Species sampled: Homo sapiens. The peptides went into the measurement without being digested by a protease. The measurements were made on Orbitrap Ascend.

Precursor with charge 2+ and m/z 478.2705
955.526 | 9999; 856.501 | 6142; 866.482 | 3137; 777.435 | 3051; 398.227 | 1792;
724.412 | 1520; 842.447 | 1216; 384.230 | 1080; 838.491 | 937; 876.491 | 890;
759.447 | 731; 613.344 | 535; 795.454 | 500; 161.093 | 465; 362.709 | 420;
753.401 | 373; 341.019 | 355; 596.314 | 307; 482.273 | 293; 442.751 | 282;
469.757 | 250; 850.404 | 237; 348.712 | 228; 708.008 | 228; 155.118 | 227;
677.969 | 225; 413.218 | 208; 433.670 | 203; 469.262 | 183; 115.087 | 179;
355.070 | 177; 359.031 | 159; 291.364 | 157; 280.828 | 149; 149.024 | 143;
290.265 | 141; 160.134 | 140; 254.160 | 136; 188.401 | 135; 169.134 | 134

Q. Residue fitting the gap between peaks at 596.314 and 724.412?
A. Measured gap 128.098 versus residue mass 128.095: a match to lysine (K).

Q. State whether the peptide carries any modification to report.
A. No.

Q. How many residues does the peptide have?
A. Peptide length = 9 residues.

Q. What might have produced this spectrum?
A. IPRDNKAAA (0.99)

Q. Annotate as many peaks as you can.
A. 161.09 y2 | 362.71 b6^2+ | 398.23 b7^2+ | 413.22 y8-17^2+ | 469.26 prec-18^2+ | 469.76 prec-17^2+ | 482.27 b4 | 596.31 b5 | 724.41 b6 | 777.44 b7-18 | 795.45 b7 | 838.49 a8 | 842.45 y8 | 866.48 b8 | 955.53 prec

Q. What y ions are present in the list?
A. y2 and y8.

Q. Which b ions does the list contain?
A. b4, b5, b6, b7 and b8.

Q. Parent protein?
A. Cyclin-D1-binding protein 1 (CCNDBP1, O95273), residues 165 to 173.